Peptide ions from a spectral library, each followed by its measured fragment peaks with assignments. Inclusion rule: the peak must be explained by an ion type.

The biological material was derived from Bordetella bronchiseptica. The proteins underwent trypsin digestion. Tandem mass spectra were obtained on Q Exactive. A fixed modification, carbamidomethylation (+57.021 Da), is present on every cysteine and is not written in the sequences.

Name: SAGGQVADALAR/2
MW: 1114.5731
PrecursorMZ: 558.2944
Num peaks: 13
101.072 100 imm. Q
112.088 17 imm. R-NH3
131.082 65 a2+
159.076 47 b2+
175.119 93 y1+
186.088 22 int(AGG)
198.088 33 b3-H2O+
216.097 29 b3+
430.276 36 y4+
545.303 46 y5+
616.340 58 y6+
715.404 54 y7+
957.512 29 y10+
Assignment confidence: secure

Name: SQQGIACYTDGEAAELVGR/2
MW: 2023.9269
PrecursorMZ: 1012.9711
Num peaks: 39
101.071 28 imm. Q
136.075 6 imm. Y
143.117 6 int(GI-CO)
171.112 5 int(GI)
175.119 18 y1+
186.087 24 int(QG)
198.087 8 b2-H2O+
199.071 7 b2-NH3+
215.113 5 y2-NH3+
216.098 67 b2+
232.075 7 int(AC)
232.140 48 y2+
257.124 7 int(QQ)
299.171 29 int(QGI)
327.129 7 b3-NH3+
331.209 18 y3+
344.157 20 b3+
370.209 10 int(QGIA)
383.167 10 b4-H2O+
384.151 21 b4-NH3+
401.178 48 b4+
444.293 27 y4+
486.268 17 a5+
496.251 9 b5-H2O+
497.236 7 b5-NH3+
514.264 11 b5+
567.289 5 b6-H2O+
573.337 13 y5+
644.370 15 y6+
715.410 23 y7+
896.413 5 y17-H2O++
901.473 62 y9+
1016.498 24 y10+
1117.547 45 y11+
1280.608 42 y12+
1440.643 60 y13+
1511.678 100 y14+
1624.754 12 y15+
1681.780 27 y16+
Assignment confidence: secure